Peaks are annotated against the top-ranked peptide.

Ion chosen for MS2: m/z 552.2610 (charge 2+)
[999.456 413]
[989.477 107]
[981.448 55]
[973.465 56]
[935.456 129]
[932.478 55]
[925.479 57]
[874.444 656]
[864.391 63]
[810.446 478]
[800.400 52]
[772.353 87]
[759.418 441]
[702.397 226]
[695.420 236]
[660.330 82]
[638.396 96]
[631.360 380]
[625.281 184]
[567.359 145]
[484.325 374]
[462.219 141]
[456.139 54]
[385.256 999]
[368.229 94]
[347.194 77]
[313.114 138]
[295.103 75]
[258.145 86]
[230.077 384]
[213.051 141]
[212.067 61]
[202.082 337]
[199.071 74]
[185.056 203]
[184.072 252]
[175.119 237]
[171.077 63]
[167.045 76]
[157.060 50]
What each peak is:
- 385.256: y3
- 874.444: y8
- 810.446: y8-CH4SO
- 759.418: y7
- 230.077: b2
- 631.360: y5
- 484.325: y4
- 202.082: a2
- 175.119: y1
- 695.420: y7-CH4SO
- 702.397: y6
- 567.359: y5-CH4SO
- 213.051: b2-NH3
- 989.477: y9
- 638.396: y6-CH4SO
- 368.229: y3-NH3
- 212.067: b2-H2O
- 925.479: y9-CH4SO
- 456.139: b5-NH3
Candidates:
* NDN(+0.98)GAM(+15.99)VPIR - likely
* NDN(+0.98)GAM(+15.99)VPLR - long shot
The sequence fits with Ile and with Leu.

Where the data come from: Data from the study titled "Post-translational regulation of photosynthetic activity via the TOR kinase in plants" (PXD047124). Species of origin: Nicotiana benthamiana. Recorded for this sample: material: leaf; treatment: biotin labelling; time: 30 min; extract: streptavidin enrichment of biotinylated proteins. Enzymatic digestion was performed using trypsin. For these measurements the instrument was Q Exactive and fragmentation was done by HCD.